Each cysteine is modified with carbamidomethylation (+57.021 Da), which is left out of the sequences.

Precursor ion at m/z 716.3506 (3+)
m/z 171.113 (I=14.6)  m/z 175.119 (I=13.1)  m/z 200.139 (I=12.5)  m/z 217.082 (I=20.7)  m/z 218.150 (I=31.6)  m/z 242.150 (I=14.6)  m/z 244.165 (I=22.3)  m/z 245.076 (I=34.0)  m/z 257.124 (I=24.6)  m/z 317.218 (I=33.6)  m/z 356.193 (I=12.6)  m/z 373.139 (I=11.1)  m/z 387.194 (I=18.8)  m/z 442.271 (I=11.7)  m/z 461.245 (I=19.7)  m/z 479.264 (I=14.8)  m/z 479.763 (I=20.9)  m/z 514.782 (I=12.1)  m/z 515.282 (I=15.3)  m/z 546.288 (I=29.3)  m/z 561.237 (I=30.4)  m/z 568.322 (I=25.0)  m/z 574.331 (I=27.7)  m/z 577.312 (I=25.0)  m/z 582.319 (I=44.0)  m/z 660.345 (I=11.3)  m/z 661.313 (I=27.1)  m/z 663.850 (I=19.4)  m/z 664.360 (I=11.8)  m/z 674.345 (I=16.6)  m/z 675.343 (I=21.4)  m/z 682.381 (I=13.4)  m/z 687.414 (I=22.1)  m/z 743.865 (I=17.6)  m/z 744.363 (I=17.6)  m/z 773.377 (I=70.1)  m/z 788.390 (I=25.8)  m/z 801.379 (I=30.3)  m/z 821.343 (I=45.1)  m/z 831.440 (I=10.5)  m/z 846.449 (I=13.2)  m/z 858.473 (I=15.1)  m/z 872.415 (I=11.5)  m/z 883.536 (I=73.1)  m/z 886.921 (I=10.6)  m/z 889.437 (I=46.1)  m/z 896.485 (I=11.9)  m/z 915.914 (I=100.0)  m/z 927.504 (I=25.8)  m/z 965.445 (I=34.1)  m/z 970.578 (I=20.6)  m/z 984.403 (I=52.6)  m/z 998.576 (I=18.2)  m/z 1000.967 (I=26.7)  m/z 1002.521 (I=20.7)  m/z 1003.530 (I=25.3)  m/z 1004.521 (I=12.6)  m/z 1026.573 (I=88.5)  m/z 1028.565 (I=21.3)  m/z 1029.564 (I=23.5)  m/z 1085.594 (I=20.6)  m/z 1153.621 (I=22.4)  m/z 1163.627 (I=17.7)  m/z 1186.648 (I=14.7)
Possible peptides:
  GGFIERPVAVHYCN(+0.98)GGDVAK | secure
Modified residues: deamidation on N14; Formula: C94H143N27O29S; Calculated mass: 2146.0266 Da; Explained intensity: 45%; Bond coverage: 11 of 19; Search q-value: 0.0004; Measured neutral mass: 2146.030 Da; Order not fixed by the main ion series: G1-I4, E5-R6, P7-A9, G15-D17
What each peak is:
- b17++, 915.914
- b10, 1026.573
- y9, 984.403
- y8, 821.343
- b11++, 582.319
- b18++, 965.445
- y3, 317.218
- y2, 218.150
- y10++, 561.237
- b14++, 801.379
- y6, 546.288
- y7, 661.313
- b19++, 1000.967
- b9, 927.504
- b12++, 663.850
- a10, 998.576
- b11, 1163.627
- b13++ M+1, 744.363
- b13++, 743.865
- internal-VA, 171.113
- y2-H2O, 200.139
- b6, 660.345
- y16++, 886.921

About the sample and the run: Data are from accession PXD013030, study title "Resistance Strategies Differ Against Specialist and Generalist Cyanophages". The sample: organism: Synechococcus; treatment: cyanophage infection. Protease used: trypsin. Fragmentation was carried out by HCD, with Q Exactive as the instrument.